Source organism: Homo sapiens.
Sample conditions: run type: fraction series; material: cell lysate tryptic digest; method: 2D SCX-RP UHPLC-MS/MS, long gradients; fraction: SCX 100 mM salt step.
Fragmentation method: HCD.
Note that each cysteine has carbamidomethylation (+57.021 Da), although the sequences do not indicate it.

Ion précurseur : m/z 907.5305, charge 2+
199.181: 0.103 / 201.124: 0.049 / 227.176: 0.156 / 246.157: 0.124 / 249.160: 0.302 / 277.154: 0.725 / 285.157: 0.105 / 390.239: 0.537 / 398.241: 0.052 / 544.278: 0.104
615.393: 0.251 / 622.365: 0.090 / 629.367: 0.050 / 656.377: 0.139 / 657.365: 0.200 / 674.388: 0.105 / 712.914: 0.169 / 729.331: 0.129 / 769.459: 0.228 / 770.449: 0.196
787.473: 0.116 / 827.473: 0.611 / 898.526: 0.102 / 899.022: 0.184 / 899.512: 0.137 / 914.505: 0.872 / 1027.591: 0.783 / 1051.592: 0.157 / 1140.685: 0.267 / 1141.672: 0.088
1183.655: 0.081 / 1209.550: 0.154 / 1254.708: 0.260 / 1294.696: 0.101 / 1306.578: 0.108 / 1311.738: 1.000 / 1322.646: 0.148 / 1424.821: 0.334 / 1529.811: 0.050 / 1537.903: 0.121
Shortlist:
- YLLLGNLLSPDNVVRK [very high]
Molecular formula: C83H140N22O23; Calculated mass: 1813.0462 Da; Precursor error: +0.2 ppm; Source protein: Importin-5 (IPO5, O00410); Position in protein: 12-27; Organism: Homo sapiens; Precursor neutral mass: 1813.046 Da; Order not fixed by the main ion series: Y1-L2, P10-D11, N12-K16
Ions assigned: 199.181 is internal LL-CO; 201.124 is internal LS; 227.176 is internal LL; 249.160 is a2; 277.154 is b2; 285.157 is internal LGN; 390.239 is b3; 398.241 is internal LLGN; 615.393 is y5; 656.377 is y12++; 657.365 is b6-NH3; 674.388 is b6; 712.914 is y13++; 769.459 is y14++; 770.449 is b7-NH3; 787.473 is b7; 827.473 is y7; 898.526 is precursor-H2O++; 899.022 is precursor-NH3++; 914.505 is y8; 1027.591 is y9; 1140.685 is y10; 1254.708 is y11; 1311.738 is y12; 1424.821 is y13; 1537.903 is y14